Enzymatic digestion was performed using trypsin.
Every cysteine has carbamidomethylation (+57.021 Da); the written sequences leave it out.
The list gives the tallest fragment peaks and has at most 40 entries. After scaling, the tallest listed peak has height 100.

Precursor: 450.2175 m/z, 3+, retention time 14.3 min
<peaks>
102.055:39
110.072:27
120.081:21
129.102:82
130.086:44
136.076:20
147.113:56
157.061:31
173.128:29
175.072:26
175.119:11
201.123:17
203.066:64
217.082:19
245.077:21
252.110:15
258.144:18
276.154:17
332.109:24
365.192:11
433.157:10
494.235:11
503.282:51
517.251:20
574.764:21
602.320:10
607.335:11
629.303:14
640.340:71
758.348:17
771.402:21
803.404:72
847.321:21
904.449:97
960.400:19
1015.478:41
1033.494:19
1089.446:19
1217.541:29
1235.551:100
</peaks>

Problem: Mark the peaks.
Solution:
| m/z | ion |
|---|---|
| 1235.551 | y10 |
| 904.449 | y7 |
| 129.102 | y1-H2O |
| 803.404 | y6 |
| 640.340 | y5 |
| 203.066 | internal-SD |
| 147.113 | y1 |
| 503.282 | y4 |
| 130.086 | y1-NH3 |
| 1015.478 | y8-H2O |
| 102.055 | immonium E |
| 173.128 | a2 |
| 1217.541 | y10-H2O |
| 110.072 | immonium H |
| 175.072 | internal-SD-CO |
| 332.109 | internal-SDE |
| 245.077 | internal-DE |
| 574.764 | y9++ |
| 136.076 | immonium Y |
| 517.251 | y8++ |
| 217.082 | internal-DE-CO |
| 960.400 | b8 |
| 1033.494 | y8 |
| 258.144 | y2-H2O |
| 201.123 | b2 |
| 276.154 | y2 |
| 252.110 | internal-HN |
| 494.235 | internal-HNLE |
| 365.192 | internal-HNL |
| 433.157 | internal-SDET |

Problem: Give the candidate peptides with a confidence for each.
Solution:
1) ISDETYHNLEK (very strong, 99%)